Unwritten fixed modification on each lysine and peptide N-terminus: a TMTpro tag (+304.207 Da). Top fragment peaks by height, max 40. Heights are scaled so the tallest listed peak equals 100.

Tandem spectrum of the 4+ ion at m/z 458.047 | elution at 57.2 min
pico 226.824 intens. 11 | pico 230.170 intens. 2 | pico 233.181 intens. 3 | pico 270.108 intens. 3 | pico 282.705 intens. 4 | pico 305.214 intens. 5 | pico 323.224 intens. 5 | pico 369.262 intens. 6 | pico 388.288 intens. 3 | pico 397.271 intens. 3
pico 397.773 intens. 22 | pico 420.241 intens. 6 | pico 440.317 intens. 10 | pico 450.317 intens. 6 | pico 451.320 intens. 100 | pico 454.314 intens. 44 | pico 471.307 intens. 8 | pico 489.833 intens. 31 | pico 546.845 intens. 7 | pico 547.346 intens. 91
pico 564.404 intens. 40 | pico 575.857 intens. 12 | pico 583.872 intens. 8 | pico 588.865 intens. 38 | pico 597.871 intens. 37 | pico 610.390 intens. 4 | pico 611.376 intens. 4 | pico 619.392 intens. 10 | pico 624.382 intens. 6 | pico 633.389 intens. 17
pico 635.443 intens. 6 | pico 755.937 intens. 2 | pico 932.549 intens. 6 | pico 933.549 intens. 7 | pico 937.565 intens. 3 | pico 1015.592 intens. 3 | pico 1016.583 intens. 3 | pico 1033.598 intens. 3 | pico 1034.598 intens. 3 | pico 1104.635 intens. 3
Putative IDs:
1. KGLADTALK [almost certain, 99%]
Mods: only the fixed ones; Cleavages seen: 8 of 8; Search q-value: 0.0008; Source protein: DNA-directed RNA polymerase subunit beta' (rpoC, Q6MJ10); Position in protein: 767-775; Organism: Bdellovibrio bacteriovorus; Observed mass: 1828.159 Da; Stretches of unproven order: none
Explained peaks:
pico 226.824 intens. 11 none | pico 230.170 intens. 2 none | pico 233.181 intens. 3 none | pico 270.108 intens. 3 none | pico 282.705 intens. 4 y2²⁺ | pico 305.214 intens. 5 whole tag | pico 323.224 intens. 5 none | pico 369.262 intens. 6 b1²⁺ | pico 388.288 intens. 3 none | pico 397.271 intens. 3 none
pico 397.773 intens. 22 b2²⁺ | pico 420.241 intens. 6 none | pico 440.317 intens. 10 none | pico 450.317 intens. 6 none | pico 451.320 intens. 100 y1 | pico 454.314 intens. 44 b3²⁺ | pico 471.307 intens. 8 none | pico 489.833 intens. 31 b4²⁺ | pico 546.845 intens. 7 none | pico 547.346 intens. 91 b5²⁺
pico 564.404 intens. 40 y2 | pico 575.857 intens. 12 none | pico 583.872 intens. 8 none | pico 588.865 intens. 38 b6-H2O²⁺ | pico 597.871 intens. 37 b6²⁺ | pico 610.390 intens. 4 prec³⁺ | pico 611.376 intens. 4 none | pico 619.392 intens. 10 none | pico 624.382 intens. 6 b7-H2O²⁺ | pico 633.389 intens. 17 b7²⁺
pico 635.443 intens. 6 y3 | pico 755.937 intens. 2 none | pico 932.549 intens. 6 none | pico 933.549 intens. 7 none | pico 937.565 intens. 3 none | pico 1015.592 intens. 3 none | pico 1016.583 intens. 3 none | pico 1033.598 intens. 3 none | pico 1034.598 intens. 3 none | pico 1104.635 intens. 3 none

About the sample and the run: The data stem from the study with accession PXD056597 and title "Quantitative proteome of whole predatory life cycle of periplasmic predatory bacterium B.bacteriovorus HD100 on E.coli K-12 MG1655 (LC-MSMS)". This one is from Bdellovibrio bacteriovorus HD100. The sample: strain: HD100 and K-12 MG1655; material: cell pellet; genotype: wild type; medium: Ca/HEPES buffer. The protease used was trypsin. Tandem mass spectra were obtained on Orbitrap Fusion Lumos.